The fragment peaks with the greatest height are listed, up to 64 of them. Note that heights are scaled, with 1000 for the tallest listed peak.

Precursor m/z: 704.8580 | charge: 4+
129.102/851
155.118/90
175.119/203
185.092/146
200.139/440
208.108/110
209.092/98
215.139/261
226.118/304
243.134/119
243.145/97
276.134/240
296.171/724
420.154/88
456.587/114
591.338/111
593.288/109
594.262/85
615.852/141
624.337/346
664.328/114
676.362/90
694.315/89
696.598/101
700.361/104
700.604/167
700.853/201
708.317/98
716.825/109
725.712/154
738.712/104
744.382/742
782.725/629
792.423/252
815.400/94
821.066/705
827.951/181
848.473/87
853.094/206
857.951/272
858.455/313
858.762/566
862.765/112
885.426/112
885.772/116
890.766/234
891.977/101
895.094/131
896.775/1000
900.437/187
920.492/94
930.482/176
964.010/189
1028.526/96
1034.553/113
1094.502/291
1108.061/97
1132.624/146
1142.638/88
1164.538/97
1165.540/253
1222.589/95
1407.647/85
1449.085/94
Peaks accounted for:
175.12 y1
591.34 y4
296.17 y4 2+
615.85 y11 2+
456.59 y12 3+
857.95 y15 2+
624.34 y16 3+
744.38 y20 3+
782.73 y21 3+
821.07 y22 3+
858.76 y23 3+
896.78 y24 3+
243.15 b2
858.46 y7-H2O
930.48 y8-NH3
1142.64 y10-NH3
1028.53 y18-NH3 2+
1222.59 y22-NH3 2+
226.12 b2-NH3
716.83 b13-NH3 2+
700.36 prec-H2O 4+
700.60 prec-NH3 4+
700.85 prec-NH3 4+ isotope
Best candidate: KNIDDGTSDRPYSHALVAGIDRYPR
Probability correct: 0.90
Lower-ranked matches: none
PTMs: none | Precursor mass error: +1.0 ppm | Matched intensity: 52% | Protein match: Large ribosomal subunit protein eL27 (RPL27, P61353) | Position in protein: 27-51 | Taxon: Homo sapiens | Order taken from the database: G6-D9, P11-S13, A15-D21, R22-P24

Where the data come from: Species of origin: Homo sapiens. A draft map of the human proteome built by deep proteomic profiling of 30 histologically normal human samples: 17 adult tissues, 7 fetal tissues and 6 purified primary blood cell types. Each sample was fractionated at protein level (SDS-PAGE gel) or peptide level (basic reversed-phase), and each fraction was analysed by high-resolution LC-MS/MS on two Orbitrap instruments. Sample details: clinical group: histologically normal; time: fetal; material: ovary; extract: basic reversed-phase peptide fractionation; method: basic reversed-phase fractionation, LTQ Orbitrap Elite; fraction: 11. Ion dissociation was performed by HCD.